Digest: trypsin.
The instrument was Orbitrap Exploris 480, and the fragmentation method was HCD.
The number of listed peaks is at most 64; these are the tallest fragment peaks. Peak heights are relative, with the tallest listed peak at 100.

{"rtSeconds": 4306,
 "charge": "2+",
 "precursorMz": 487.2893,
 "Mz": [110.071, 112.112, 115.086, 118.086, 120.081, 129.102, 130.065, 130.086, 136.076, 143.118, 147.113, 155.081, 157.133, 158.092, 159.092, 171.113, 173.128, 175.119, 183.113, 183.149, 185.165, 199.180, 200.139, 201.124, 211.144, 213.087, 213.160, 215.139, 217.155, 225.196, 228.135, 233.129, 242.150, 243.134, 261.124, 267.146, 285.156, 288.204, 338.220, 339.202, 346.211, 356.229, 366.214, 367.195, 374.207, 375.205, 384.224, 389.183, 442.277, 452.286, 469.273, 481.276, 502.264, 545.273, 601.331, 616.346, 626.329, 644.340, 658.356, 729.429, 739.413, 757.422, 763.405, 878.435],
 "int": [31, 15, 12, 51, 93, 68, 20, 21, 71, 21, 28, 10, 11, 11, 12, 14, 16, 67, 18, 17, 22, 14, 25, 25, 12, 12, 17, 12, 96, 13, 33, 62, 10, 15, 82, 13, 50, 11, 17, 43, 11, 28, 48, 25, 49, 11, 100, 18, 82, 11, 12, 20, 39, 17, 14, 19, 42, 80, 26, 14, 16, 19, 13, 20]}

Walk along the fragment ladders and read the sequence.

The precursor, m/z 487.2893 with charge state 2+, has neutral mass 972.564 Da.

b ladder as read from the N-terminus, with a proton (1.007) as the base:
b2 228.135: +227.128 = perhaps A + R, or L/I + N, or Q + V (order unknown)
b3 285.156: +57.021 = G
b4 384.224: +99.068 = V
b5 481.276: +97.052 = P
b6 644.340: +163.064 = Y
b7 757.422: +113.082 = L/I
How far from the last b ion to MH+ minus water? 198.14 = a mass that would fit V + V

Combined: {227.128}GVPYL{198.14}. These steps give only the mass of each gap. Leu and Ile weigh the same, so both are written L.

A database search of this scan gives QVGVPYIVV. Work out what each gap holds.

227.128 = QV (calculated 227.127)
198.14 = VV (calculated 198.137)
Whole peptide: calculated 972.564 Da, measured 972.564.

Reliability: 99%
Assigned peaks:
118.086  y1
136.076  imm. Y
200.139  a2
217.155  y2
228.135  b2
267.146  b3-H2O
285.156  b3
356.229  a4
366.214  b4-H2O
367.195  b4-NH3
374.207  PYI internal
384.224  b4
481.276  b5
616.346  a6
626.329  b6-H2O
644.340  b6
729.429  a7
739.413  b7-H2O
757.422  b7